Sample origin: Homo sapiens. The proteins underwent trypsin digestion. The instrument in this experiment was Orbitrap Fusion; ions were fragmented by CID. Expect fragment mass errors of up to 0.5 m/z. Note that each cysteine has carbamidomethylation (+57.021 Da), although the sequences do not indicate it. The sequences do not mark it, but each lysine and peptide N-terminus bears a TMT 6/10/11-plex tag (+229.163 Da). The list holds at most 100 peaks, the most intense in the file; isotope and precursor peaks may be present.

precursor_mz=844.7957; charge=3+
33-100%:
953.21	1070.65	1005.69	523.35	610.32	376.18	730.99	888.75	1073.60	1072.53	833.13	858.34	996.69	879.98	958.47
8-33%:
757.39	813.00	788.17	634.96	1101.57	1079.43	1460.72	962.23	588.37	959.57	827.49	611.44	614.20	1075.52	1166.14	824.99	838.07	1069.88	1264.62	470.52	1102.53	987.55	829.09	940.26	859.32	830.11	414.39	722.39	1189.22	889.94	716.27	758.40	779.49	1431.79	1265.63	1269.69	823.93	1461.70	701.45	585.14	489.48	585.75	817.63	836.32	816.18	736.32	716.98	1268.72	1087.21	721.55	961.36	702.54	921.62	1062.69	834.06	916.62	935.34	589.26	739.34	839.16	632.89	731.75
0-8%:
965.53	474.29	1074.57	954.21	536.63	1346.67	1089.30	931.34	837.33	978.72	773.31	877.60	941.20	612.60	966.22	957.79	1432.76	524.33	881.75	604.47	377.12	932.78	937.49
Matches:
1. TSAVLGSINPVYNETFSFK: 99%
Error: -1.0 ppm | Explained intensity: 58%
Annotated peaks: b16-H2O++ at 953.21; b17++ at 1005.69; y2 at 523.35; y3 at 610.32; y1 at 376.18; y10++ at 730.99; b15++ at 888.75; b9 at 1072.53; y5 at 858.34; b17-H2O++ at 996.69; b8 at 958.47; y4 at 757.39; y11++ at 788.17; b11++ at 634.96; y7 at 1101.57; y10 at 1460.72; b16++ at 962.23; b4 at 588.37; b8 isotope at 959.57; y3 isotope at 611.44; b14++ at 838.07; y8 at 1264.62; y7 isotope at 1102.53; y6 at 987.55; b14-H2O++ at 829.09; y5 isotope at 859.32; b12++ at 716.27; b12 at 1431.79; y8 isotope at 1265.63; y10 isotope at 1461.70; b5 at 701.45; b10++ at 585.75; b11 at 1268.72; y14++ at 916.62; b4 isotope at 589.26; y4-H2O at 739.34; y8++ at 632.89; b9++ at 536.63; y9-NH3 at 1346.67; b13++ at 773.31; b12 isotope at 1432.76; y2 isotope at 524.33; y1 isotope at 377.12